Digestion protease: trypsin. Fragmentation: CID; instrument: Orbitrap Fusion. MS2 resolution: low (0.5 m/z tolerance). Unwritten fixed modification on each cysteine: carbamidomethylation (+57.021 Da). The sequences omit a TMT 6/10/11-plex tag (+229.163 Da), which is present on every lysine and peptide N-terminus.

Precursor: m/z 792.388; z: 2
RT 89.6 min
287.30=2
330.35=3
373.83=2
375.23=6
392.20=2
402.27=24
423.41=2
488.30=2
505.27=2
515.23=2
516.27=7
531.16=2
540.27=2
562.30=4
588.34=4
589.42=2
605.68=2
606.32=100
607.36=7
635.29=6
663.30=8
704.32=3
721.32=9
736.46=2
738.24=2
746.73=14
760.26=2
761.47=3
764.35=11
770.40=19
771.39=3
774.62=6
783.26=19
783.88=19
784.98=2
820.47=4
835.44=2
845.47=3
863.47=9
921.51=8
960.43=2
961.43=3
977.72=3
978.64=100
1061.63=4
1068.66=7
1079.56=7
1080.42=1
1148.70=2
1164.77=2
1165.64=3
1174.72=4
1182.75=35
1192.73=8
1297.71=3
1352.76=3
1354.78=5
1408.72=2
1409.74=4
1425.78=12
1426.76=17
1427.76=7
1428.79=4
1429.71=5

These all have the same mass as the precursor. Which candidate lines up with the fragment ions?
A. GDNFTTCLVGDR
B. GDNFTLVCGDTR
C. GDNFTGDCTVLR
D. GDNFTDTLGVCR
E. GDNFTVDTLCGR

Answer: E, GDNFTVDTLCGR. In terms of matched b and y ions, the counts are 11 for A, 11 for B, 12 for C, 11 for D and 20 for E.

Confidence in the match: 99%
Fragment matches: {"287.30": "b1", "375.23": "y3-NH3", "392.20": "y3", "402.27": "b2", "505.27": "y4", "516.27": "b3", "588.34": "y5-H2O", "606.32": "y5", "607.36": "y5 13C", "635.29": "a4", "663.30": "b4", "704.32": "y6-NH3", "721.32": "y6", "764.35": "b5", "783.26": "p-H2O 2+", "820.47": "y7", "845.47": "b6-H2O", "863.47": "b6", "921.51": "y8", "960.43": "b7-H2O", "961.43": "b7-NH3", "978.64": "b7", "1061.63": "b8-H2O", "1068.66": "y9", "1079.56": "b8", "1080.42": "b8 13C", "1165.64": "y10-NH3", "1174.72": "b9-H2O", "1182.75": "y10", "1192.73": "b9", "1297.71": "y11", "1352.76": "b10", "1409.74": "b11"}